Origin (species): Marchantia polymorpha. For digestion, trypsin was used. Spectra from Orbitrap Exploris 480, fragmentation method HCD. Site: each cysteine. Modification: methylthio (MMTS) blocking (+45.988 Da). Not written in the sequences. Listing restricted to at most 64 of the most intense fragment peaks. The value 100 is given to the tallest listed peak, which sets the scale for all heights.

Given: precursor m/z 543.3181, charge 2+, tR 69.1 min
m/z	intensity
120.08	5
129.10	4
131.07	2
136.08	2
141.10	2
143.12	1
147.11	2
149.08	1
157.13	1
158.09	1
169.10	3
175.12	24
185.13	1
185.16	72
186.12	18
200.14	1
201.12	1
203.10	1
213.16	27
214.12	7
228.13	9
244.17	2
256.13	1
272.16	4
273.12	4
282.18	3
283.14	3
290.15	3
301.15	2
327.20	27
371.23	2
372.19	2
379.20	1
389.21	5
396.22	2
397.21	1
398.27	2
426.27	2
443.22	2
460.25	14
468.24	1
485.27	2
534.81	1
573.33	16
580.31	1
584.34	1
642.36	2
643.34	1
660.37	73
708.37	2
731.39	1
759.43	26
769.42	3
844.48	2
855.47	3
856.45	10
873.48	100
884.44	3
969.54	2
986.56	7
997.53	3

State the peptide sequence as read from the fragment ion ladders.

The neutral mass calculated from the precursor m/z 543.3181 and charge 2+ is 1084.622 Da.

y-ion ladder, read starting at the C-terminus, from H2O plus a proton (19.018):
y1 175.12: +156.10 = R
y2 290.15: +115.03 = D
y3 389.21: +99.06 = V
y4 460.25: +71.04 = A
y5 573.33: +113.08 = L/I
y6 660.37: +87.04 = S
y7 759.43: +99.06 = V
y8 873.48: +114.05 = N
y9 986.56: +113.08 = L/I
Going from the last y ion to the whole peptide (MH+): 99.07 = V

b series | from N-terminus | start H+ (1.007):
b2 213.16: +212.15 = tentatively L/I + V, order unknown
b3 327.20: +114.04 = N
b4 426.27: +99.07 = V

With a calculated mass of 1084.624 Da, VINVSLAVDR is the matched peptide. The steps do not tell L from I, so the letters chosen there are not shown by the ladders.

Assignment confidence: very strong
Annotated peaks: 157.13 int. LA-CO; 158.09 y1-NH3; 175.12 y1; 185.13 int. LA; 185.16 a2; 186.12 int. NV-CO; 200.14 int. IN-CO; 201.12 int. SL; 213.16 b2; 214.12 int. NV; 228.13 int. IN; 272.16 int. SLA; 273.12 y2-NH3; 283.14 int. NVS-H2O; 290.15 y2; 301.15 int. NVS; 327.20 b3; 371.23 int. VSLA; 372.19 y3-NH3; 389.21 y3; 398.27 a4; 426.27 b4; 443.22 y4-NH3; 460.25 y4; 485.27 y9-NH3^2; 534.81 p-NH3^2; 573.33 y5; 642.36 y6-H2O; 643.34 y6-NH3; 660.37 y6; 759.43 y7; 855.47 y8-H2O; 856.45 y8-NH3; 873.48 y8; 969.54 y9-NH3; 986.56 y9